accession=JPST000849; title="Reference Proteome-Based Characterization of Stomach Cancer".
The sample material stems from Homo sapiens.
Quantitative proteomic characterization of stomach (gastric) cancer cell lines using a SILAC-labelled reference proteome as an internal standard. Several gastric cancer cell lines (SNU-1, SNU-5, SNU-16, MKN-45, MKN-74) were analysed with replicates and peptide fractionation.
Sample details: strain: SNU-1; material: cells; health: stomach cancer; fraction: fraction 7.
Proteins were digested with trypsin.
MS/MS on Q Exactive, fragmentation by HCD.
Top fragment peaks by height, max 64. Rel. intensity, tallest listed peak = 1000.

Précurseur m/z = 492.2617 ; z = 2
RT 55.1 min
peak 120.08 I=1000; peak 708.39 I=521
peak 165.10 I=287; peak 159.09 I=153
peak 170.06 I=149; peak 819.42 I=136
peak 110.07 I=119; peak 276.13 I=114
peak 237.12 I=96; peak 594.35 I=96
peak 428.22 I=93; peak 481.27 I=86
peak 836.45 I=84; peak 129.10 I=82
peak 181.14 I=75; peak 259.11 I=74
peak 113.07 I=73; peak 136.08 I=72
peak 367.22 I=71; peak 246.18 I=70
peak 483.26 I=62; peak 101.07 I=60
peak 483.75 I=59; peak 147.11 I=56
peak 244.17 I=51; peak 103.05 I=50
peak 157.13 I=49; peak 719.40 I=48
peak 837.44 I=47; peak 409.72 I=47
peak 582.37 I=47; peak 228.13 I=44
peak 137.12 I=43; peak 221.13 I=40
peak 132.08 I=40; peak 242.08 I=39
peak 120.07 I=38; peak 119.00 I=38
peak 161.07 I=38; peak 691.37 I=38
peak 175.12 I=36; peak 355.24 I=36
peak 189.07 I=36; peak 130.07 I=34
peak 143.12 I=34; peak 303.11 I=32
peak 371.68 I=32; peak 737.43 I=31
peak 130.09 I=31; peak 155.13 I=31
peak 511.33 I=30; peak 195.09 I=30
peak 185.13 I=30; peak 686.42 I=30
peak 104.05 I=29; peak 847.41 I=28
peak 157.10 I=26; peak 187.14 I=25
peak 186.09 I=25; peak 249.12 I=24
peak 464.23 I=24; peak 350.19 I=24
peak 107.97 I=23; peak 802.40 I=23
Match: FQNLNWR[+6.0201]
Chance of being right: 99%
Formula: C39[13C]6H64N14O11 | Error: +0.8 ppm | Share of listed intensity explained: 52% | Cleavages seen: 6 of 6 | Source protein: Opioid growth factor receptor (OGFR, Q9NZT2) | Location: 200-206 | Taxon: Homo sapiens | Precursor neutral mass: 982.509 Da | Order not shown by the fragments: none
Assignments: [(101.07, "imm Q"), (120.08, "imm F"), (159.09, "imm W"), (181.14, "y1"), (228.13, "NL internal"), (259.11, "b2-NH3"), (276.13, "b2"), (350.19, "y2-NH3"), (367.22, "y2"), (464.23, "y3-NH3"), (481.27, "y3"), (483.75, "precursor-NH3 2+"), (594.35, "y4"), (691.37, "y5-NH3"), (708.39, "y5"), (819.42, "y6-NH3"), (836.45, "y6")]